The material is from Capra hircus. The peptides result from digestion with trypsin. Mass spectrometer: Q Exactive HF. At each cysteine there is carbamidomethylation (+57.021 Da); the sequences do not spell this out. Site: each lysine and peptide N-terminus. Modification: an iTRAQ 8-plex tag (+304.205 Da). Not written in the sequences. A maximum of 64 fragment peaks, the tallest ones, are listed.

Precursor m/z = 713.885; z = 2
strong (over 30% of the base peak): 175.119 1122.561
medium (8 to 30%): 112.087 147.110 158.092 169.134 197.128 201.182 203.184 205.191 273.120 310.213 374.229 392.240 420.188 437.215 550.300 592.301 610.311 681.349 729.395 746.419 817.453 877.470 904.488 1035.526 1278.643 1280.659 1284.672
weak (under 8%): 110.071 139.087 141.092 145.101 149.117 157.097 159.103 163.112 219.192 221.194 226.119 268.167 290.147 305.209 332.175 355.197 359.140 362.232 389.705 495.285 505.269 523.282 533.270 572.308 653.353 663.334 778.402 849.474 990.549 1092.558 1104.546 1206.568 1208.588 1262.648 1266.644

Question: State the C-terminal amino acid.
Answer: Arginine (R)

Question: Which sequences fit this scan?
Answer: SMSAPVIFDR (99%)

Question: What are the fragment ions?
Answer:
m/z 112.09: imm R-NH3
m/z 158.09: y1-NH3
m/z 169.13: internal PV-CO
m/z 175.12: y1
m/z 197.13: internal PV
m/z 268.17: internal APV
m/z 273.12: y2-NH3
m/z 290.15: y2
m/z 305.21: tag ion
m/z 310.21: internal PVI
m/z 355.20: internal SAPV
m/z 392.24: b1
m/z 420.19: y3-NH3
m/z 437.22: y3
m/z 495.29: a2
m/z 505.27: b2-H2O
m/z 523.28: b2
m/z 533.27: y4-NH3
m/z 550.30: y4
m/z 572.31: internal PVIFD
m/z 592.30: b3-H2O
m/z 610.31: b3
m/z 653.35: a4
m/z 663.33: b4-H2O
m/z 681.35: b4
m/z 729.40: y6-NH3
m/z 746.42: y6
m/z 778.40: b5
m/z 817.45: y7
m/z 849.47: a6
m/z 877.47: b6
m/z 904.49: y8
m/z 990.55: b7
m/z 1035.53: y9

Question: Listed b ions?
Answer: b1, b2, b3, b4, b5, b6 and b7.

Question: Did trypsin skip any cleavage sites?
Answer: No.

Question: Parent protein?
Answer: Sorting nexin-2 (SNX2, A0A8C2QX43), residues 117 to 126.

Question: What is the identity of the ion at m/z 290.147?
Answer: The signal at m/z 290.147 corresponds to y2, namely the last 2 residues (DR), charge 1+.